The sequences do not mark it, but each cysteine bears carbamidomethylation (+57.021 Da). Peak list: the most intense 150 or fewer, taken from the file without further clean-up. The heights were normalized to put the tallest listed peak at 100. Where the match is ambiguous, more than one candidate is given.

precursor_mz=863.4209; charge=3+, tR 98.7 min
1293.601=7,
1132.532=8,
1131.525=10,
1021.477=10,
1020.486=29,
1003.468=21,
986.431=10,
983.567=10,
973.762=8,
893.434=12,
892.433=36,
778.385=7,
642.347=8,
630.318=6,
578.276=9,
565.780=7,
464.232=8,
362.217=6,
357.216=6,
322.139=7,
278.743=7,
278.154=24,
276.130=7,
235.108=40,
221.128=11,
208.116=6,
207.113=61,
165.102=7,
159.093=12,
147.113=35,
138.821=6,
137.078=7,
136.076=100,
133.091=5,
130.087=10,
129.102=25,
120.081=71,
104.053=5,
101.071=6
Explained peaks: {"136.076": "imm Y", "120.081": "imm F", "207.113": "a2", "235.108": "b2", "892.433": "b8", "147.113": "y1", "1020.486": "y8", "129.102": "y1-H2O", "278.154": "y2", "1003.468": "b9-H2O", "159.093": "imm W", "893.434": "b8 isotope", "130.087": "y1-NH3", "1131.525": "y9-NH3", "578.276": "y4", "1132.532": "y9-NH3 isotope", "464.232": "y3", "137.078": "imm Y isotope", "778.385": "y6", "565.780": "y9-H2O 2+", "322.139": "b3", "208.116": "a2 isotope", "101.071": "imm Q", "104.053": "imm M"}
Likeliest peptide: YASDLDKVEGLTFQQNSLNWMK picked at isotope +1
Estimated confidence: 90%
Molecular formula: C115H175N29O37S
Explained intensity: 83%
Backbone bonds with an ion: 9 of 21
Protein: Angiotensinogen (AGT, P01019)
Precursor neutral mass: 2587.241 Da (M+1 peak)
Residues whose order the peaks leave open: Y1-A2, D4-V8, E9-Q14, Q15-N16, S17-L18

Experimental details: The sample was obtained from Homo sapiens. Sample conditions: material: cerebrospinal fluid; method: label-free nanoLC-MS/MS, Q Exactive DDA Top12. For these spectra the fragmentation method was HCD.